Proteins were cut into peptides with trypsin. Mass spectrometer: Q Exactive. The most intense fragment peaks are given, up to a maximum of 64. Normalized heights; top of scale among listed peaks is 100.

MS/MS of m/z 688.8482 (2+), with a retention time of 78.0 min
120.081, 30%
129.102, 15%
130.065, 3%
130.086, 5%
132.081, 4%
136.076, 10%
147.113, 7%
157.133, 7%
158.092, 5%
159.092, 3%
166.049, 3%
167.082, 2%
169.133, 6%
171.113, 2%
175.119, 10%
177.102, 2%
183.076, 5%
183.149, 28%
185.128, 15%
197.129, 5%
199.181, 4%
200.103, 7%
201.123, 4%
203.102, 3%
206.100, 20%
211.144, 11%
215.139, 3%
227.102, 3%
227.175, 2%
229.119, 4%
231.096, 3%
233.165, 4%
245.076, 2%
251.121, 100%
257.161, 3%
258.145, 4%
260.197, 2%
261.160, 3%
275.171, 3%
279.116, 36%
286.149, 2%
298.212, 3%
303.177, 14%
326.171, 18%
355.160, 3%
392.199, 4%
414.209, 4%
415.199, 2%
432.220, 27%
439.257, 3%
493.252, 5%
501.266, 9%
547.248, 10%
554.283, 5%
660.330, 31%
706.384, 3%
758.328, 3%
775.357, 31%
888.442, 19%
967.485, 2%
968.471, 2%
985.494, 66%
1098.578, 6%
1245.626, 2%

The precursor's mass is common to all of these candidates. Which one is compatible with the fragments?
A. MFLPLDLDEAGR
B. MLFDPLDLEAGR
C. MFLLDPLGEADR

Candidate A: MFLPLDLDEAGR. b and y ion matches: 12 for A, 8 for B and 9 for C.

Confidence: confident
Ions assigned: 120.08 = Imm-F, 158.09 = y(1)-NH3, 175.12 = y(1), 183.15 = internal-LP-CO, 201.12 = internal-LD-CO, 211.14 = internal-LP, 229.12 = internal-LD, 233.17 = internal-FL-CO, 245.08 = internal-DE, 251.12 = a(2), 261.16 = internal-FL, 279.12 = b(2), 286.15 = y(3)-NH3, 303.18 = y(3), 326.17 = internal-PLD, 392.20 = b(3), 414.21 = y(4)-H2O, 432.22 = y(4), 439.26 = internal-LPLD, 493.25 = y(9)²⁺, 547.25 = y(5), 554.28 = internal-PLDLD, 660.33 = y(6), 758.33 = y(7)-NH3, 775.36 = y(7), 888.44 = y(8), 967.49 = y(9)-H2O, 968.47 = y(9)-NH3, 985.49 = y(9), 1098.58 = y(10)